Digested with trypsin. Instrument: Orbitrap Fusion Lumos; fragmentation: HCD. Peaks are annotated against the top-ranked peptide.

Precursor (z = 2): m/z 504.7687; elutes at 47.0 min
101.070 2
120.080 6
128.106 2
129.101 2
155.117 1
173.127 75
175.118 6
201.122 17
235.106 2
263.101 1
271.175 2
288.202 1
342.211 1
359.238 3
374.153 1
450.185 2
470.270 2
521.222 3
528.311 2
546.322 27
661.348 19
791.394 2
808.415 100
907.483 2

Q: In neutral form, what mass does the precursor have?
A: Computed: 1007.523 Da. Method: (m/z − 1.00728) × 2.

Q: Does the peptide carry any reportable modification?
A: Nope.

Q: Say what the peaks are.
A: 546.322 = y5, 661.348 = y6, 808.415 = y7, 907.483 = y8, 201.122 = b2, 791.394 = b7, 129.101 = y1-H2O, 528.311 = y5-H2O, 173.127 = a2, 235.106 = internal FD-CO, 263.101 = internal FD, 120.080 = Imm-F

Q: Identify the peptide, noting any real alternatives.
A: TVFDTLNAK (confidence 99%)